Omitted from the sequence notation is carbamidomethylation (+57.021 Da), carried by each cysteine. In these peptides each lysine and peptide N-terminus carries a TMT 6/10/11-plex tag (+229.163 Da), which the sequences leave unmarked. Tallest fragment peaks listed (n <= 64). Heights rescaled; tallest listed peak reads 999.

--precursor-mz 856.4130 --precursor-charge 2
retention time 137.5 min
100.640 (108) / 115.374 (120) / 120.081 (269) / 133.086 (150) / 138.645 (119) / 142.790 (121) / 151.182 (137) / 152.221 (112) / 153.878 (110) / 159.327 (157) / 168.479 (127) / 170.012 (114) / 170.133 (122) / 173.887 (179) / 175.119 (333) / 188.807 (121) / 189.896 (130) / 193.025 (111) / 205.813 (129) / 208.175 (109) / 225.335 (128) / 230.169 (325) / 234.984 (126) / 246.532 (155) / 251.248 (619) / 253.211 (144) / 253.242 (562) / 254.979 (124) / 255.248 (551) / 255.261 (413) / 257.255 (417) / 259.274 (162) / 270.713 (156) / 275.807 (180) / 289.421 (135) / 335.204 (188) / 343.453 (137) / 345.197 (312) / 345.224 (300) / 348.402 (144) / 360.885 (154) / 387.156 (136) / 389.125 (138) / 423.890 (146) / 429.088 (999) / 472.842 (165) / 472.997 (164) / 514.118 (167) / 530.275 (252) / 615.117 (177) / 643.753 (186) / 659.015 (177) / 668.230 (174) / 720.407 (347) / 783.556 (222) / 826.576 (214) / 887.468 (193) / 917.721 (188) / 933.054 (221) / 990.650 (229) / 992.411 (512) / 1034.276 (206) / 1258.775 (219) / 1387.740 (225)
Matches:
1) DQGSMEDFVEGLR	90%
Precursor mass error: +1.7 ppm
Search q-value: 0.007
Observed mass: 1710.811 Da
Stretches of unproven order: Q2-G3, S4-D7, F8-E10, G11-L12
Ions assigned:
100.640 (108) "unknown" / 115.374 (120) "unknown" / 120.081 (269) "F immonium" / 133.086 (150) "unknown" / 138.645 (119) "unknown" / 142.790 (121) "unknown" / 151.182 (137) "unknown" / 152.221 (112) "unknown" / 153.878 (110) "unknown" / 159.327 (157) "unknown" / 168.479 (127) "unknown" / 170.012 (114) "unknown" / 170.133 (122) "unknown" / 173.887 (179) "unknown" / 175.119 (333) "y1" / 188.807 (121) "unknown" / 189.896 (130) "unknown" / 193.025 (111) "unknown" / 205.813 (129) "unknown" / 208.175 (109) "unknown" / 225.335 (128) "unknown" / 230.169 (325) "intact tag" / 234.984 (126) "unknown" / 246.532 (155) "unknown" / 251.248 (619) "unknown" / 253.211 (144) "unknown" / 253.242 (562) "unknown" / 254.979 (124) "unknown" / 255.248 (551) "unknown" / 255.261 (413) "unknown" / 257.255 (417) "unknown" / 259.274 (162) "unknown" / 270.713 (156) "unknown" / 275.807 (180) "unknown" / 289.421 (135) "unknown" / 335.204 (188) "unknown" / 343.453 (137) "unknown" / 345.197 (312) "b1" / 345.224 (300) "y3" / 348.402 (144) "unknown" / 360.885 (154) "unknown" / 387.156 (136) "unknown" / 389.125 (138) "unknown" / 423.890 (146) "unknown" / 429.088 (999) "unknown" / 472.842 (165) "unknown" / 472.997 (164) "unknown" / 514.118 (167) "unknown" / 530.275 (252) "b3" / 615.117 (177) "unknown" / 643.753 (186) "unknown" / 659.015 (177) "unknown" / 668.230 (174) "unknown" / 720.407 (347) "y6" / 783.556 (222) "unknown" / 826.576 (214) "unknown" / 887.468 (193) "unknown" / 917.721 (188) "unknown" / 933.054 (221) "unknown" / 990.650 (229) "unknown" / 992.411 (512) "b7" / 1034.276 (206) "unknown" / 1258.775 (219) "unknown" / 1387.740 (225) "unknown"

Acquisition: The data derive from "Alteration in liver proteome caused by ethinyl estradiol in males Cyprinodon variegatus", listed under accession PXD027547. The sample originates from Cyprinodon variegatus. Conditions of this sample: run type: fraction series; material: liver; sex: male; TMT mix: 5 ethinyl estradiol 100 ng/L pools and 5 solvent control (DMSO) pools; time: 7 days exposure. Protease for the digest: trypsin. Measurements were performed with LTQ Orbitrap Elite as the instrument.